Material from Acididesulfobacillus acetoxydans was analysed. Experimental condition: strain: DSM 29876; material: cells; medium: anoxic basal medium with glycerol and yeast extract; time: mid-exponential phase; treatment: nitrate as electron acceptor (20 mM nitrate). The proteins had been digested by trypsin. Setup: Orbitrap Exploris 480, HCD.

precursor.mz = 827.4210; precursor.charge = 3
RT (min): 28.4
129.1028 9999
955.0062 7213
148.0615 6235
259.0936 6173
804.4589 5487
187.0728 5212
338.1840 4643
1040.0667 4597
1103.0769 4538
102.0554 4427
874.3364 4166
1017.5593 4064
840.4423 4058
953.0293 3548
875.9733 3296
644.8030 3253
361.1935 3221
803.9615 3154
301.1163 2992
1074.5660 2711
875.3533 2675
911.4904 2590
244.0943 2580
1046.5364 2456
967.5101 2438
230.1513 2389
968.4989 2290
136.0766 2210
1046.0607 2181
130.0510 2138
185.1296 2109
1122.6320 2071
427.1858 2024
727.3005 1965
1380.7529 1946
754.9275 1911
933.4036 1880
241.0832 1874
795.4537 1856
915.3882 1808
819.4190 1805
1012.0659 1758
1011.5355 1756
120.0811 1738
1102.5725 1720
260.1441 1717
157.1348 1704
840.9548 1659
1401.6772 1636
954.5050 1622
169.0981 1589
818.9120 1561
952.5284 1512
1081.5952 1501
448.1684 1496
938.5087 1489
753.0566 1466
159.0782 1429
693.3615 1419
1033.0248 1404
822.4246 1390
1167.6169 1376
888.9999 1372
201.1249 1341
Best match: TKMKPYFALGELKVPAEEGGGEE
Probability: 0.90
Modifications: none; Chemical formula: C111H174N26O36S; Precursor mass error: +4.3 ppm; Matched intensity: 33%; Bond coverage: 8 of 22; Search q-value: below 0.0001; Neutral mass: 2479.241 Da; Residues the ladder does not order: T1-K2, K4-A8, L9-V14, P15-E17
Peak assignments: 102.0554 [imm(E)] | 120.0811 [imm(F)] | 130.0510 [y1-H2O] | 136.0766 [imm(Y)] | 148.0615 [y1] | 230.1513 [b2] | 244.0943 [internal EGG] | 259.0936 [y2-H2O] | 301.1163 [internal EGGG] | 361.1935 [b3] | 427.1858 [internal PAEE] | 448.1684 [y5] | 795.4537 [b14-NH3(2+)] | 803.9615 [b14(2+)] | 804.4589 [b14(2+) 13C] | 874.3364 [y9] | 952.5284 [b17(2+)] | 967.5101 [b8] | 1102.5725 [b21(2+)]